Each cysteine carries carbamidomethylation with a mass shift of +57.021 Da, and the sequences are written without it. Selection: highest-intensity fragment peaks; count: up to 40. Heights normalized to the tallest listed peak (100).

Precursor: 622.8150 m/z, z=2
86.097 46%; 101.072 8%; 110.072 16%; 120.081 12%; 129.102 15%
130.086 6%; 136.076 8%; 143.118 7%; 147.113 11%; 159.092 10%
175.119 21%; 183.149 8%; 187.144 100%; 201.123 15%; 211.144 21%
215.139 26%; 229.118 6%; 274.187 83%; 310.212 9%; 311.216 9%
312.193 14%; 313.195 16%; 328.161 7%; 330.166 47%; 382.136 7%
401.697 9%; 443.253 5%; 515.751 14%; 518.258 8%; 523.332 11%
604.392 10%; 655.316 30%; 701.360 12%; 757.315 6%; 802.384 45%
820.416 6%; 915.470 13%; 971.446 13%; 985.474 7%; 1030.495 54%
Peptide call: TIDIFHEDVR - almost certain
Calculated mass: 1243.6197 Da; Intensity explained: 75%; Cleavages seen: 7 of 9; Source protein: Cysteine--tRNA ligase (cysS, A0ABX6EGA6); Location: 98-107; Order not shown by the fragments: T1-I2, E7-D8
Fragment matches: 86.097 is imm L/I | 110.072 is imm H | 120.081 is imm F | 175.119 is y1+ | 187.144 is a2+ | 201.123 is internal ID-CO | 215.139 is b2+ | 229.118 is internal ID | 274.187 is y2+ | 328.161 is y5++ | 330.166 is b3+ | 382.136 is internal HED | 401.697 is y6++ | 443.253 is b4+ | 515.751 is y8++ | 518.258 is y4+ | 655.316 is y5+ | 802.384 is y6+ | 915.470 is y7+ | 971.446 is b8+ | 1030.495 is y8+

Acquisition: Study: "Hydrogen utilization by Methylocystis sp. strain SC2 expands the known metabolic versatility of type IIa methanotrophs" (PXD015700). Species sampled: Methylocystis hydrogenophila. Experimental condition: strain: SC2; material: cells. Enzyme: trypsin. These spectra were measured on Q Exactive.